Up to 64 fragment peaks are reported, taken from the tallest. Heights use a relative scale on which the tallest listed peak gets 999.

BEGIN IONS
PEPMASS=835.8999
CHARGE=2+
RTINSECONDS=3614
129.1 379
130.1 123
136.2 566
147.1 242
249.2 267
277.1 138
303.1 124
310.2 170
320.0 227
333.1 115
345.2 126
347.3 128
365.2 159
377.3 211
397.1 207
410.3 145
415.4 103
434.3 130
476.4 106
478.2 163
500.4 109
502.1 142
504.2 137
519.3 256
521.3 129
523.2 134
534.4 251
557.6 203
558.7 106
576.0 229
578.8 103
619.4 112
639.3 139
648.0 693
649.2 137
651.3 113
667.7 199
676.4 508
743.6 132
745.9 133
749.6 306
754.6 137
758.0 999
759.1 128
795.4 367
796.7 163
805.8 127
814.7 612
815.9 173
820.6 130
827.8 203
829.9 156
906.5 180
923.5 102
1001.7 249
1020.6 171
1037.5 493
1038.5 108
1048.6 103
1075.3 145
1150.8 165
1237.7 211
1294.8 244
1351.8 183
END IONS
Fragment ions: {"a1+": 129.1, "immonium Y": 136.2, "y1+": 147.1, "y2+": 310.2, "b3+": 377.3, "y3+": 397.1, "b4+": 434.3, "y8++": 519.3, "b5+": 521.3, "y4+": 534.4, "y9++": 576.0, "y10++": 619.4, "y11++": 648.0, "y12++": 676.4, "y13++": 758.0, "y6+": 795.4, "y7-NH3+": 906.5, "y7+": 923.5, "y8+": 1037.5, "y8+ 13C": 1038.5, "y9+": 1150.8, "y10+": 1237.7, "y11+": 1294.8, "y12+": 1351.8}
Best hit: (carb)-LYGGSINQFNHSYK
Reliability: 0.85
Modifications: carbamylation on the N-terminus
Formula: C75H107N21O23
Theoretical neutral mass: 1669.7849 Da
Cleavages seen: 12 of 13
Protein match: O-acetylhomoserine aminocarboxypropyltransferase (KEC54_14375, A0AAX3W9S2)
Location: 111-124
Measured neutral mass: 1669.785 Da

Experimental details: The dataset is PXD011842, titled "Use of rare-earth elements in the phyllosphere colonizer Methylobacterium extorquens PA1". Material from Methylorubrum extorquens PA1 was analysed. Sample conditions: strain: PA1; material: bacterial cells. The sample was digested using trypsin. The measurements used Orbitrap Fusion as the mass spectrometer and HCD for fragmentation. The fragment scans are low resolution (about ±0.5 m/z).